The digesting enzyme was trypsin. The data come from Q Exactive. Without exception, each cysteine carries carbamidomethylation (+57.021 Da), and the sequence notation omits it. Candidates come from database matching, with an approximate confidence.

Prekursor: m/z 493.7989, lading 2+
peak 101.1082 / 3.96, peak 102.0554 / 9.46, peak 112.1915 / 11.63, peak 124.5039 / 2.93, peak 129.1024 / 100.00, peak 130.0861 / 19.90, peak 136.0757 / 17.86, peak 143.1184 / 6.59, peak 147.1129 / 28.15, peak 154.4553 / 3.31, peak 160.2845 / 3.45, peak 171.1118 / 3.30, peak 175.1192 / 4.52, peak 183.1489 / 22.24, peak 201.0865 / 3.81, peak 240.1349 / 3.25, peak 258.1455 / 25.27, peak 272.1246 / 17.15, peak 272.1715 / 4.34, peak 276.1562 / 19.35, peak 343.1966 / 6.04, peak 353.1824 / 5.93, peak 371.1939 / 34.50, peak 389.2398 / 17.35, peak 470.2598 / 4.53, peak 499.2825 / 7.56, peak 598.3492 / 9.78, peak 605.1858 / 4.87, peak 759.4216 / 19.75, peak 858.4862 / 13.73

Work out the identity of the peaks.
mz,ion
101.11,a1+
102.06,imm E
129.10,y1-H2O+
130.09,y1-NH3+
147.11,y1+
258.15,y2-H2O+
272.12,internal-EAA
276.16,y2+
371.19,internal-VEAA
389.24,y3+
499.28,b5+
598.35,b6+
759.42,y7+
858.49,y8+

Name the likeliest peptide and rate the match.
KVEAAVIEK
Chance of being right: 99%
Lower-ranked matches: none found

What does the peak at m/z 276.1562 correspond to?
m/z 276.1562: y2+, the last 2 residues (EK), charge 1+.